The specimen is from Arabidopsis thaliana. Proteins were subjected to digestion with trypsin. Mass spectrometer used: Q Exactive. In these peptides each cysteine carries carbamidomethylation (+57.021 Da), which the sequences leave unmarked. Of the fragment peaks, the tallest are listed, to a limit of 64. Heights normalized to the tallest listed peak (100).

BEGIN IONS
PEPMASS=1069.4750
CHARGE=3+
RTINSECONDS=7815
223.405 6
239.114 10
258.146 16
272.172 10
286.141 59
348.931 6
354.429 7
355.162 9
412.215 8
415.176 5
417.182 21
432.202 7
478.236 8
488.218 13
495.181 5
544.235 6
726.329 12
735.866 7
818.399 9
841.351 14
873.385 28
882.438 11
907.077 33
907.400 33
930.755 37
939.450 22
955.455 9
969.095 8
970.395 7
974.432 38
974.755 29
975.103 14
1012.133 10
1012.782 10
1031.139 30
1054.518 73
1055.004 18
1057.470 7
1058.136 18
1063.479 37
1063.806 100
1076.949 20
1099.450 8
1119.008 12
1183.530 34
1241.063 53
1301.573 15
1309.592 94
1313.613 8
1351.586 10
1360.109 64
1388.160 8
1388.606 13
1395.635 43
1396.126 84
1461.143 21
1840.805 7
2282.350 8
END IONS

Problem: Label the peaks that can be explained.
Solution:
m/z 272.17: y2
m/z 432.20: y3
m/z 818.40: y6
m/z 955.46: y7
m/z 478.24: y7²⁺
m/z 1054.52: y8
m/z 1313.61: y11
m/z 882.44: y14²⁺
m/z 939.45: y15²⁺
m/z 1119.01: y18²⁺
m/z 1183.53: y19²⁺
m/z 1241.06: y20²⁺
m/z 1309.59: y21²⁺
m/z 1360.11: y22²⁺
m/z 1395.64: y23²⁺
m/z 1461.14: y24²⁺
m/z 974.43: y24³⁺
m/z 1012.13: y25³⁺
m/z 1031.14: y26³⁺
m/z 286.14: b3
m/z 417.18: b4
m/z 488.22: b5
m/z 726.33: b7
m/z 841.35: b8
m/z 970.40: b9
m/z 1099.45: b10
m/z 1076.95: b19²⁺
m/z 415.18: y3-NH3
m/z 1351.59: y22-NH3²⁺
m/z 258.15: a3
m/z 1063.48: prec-H2O³⁺
m/z 1063.81: prec-NH3³⁺
m/z 239.11: int TH
m/z 1396.13: y23²⁺ iso1

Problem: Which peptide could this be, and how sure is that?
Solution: DGLMATHDEETENFFRGSDVHCILCPR
Conf.: firm